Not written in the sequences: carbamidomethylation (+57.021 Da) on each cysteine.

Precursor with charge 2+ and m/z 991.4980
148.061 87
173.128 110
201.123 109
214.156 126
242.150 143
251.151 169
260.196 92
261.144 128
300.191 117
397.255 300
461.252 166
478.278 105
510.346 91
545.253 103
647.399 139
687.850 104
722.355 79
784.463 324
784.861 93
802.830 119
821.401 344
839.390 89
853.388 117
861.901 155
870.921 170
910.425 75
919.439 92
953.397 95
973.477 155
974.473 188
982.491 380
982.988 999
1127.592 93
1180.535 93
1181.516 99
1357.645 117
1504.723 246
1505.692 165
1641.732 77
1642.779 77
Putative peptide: QIVHFDDDIDHHLHLK
Confidence in the match: secure, 99%
PTMs: none | Formula: C89H132N26O26 | Monoisotopic mass: 1980.9806 Da | Precursor mass error: +0.4 ppm | Explained intensity: 72% | Cleavages seen: 10 of 15 | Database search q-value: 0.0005 | From protein: Exodeoxyribonuclease 1 (EXO1, P39875) | Position in protein: 329-344 | Protein's organism: Saccharomyces cerevisiae | Measured neutral mass: 1980.981 Da | Residues the ladder does not order: Q1-I2, D8-D10, L15-K16
Fragment annotation:
260.196  y2
397.255  y3
510.346  y4
647.399  y5
784.463  y6
1127.592  y9
1357.645  y11
1504.723  y12
821.401  y13++
870.921  y14++
242.150  b2
478.278  b4
861.901  b14++
461.252  b4-NH3
722.355  b6-H2O
953.397  b8-NH3
1180.535  b10-H2O
1181.516  b10-NH3
784.861  b13-NH3++
853.388  b14-NH3++
214.156  a2
982.491  parent-H2O++
982.988  parent-NH3++
251.151  internal-HL

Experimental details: The sample comes from Saccharomyces cerevisiae. The sample: strain: VBD2070; material: meiotic cells; genotype: ndt80 deletion, Exo1-TAP, inducible CDC5; treatment: CDC5 induction; time: 8 h 15 min in meiosis (1 h 15 min after CDC5 induction); medium: sporulation medium; extract: Exo1-TAP pull-down, excised gel band. Protein digestion was performed with trypsin. Fragmentation by HCD; spectra measured on Q Exactive HF-X.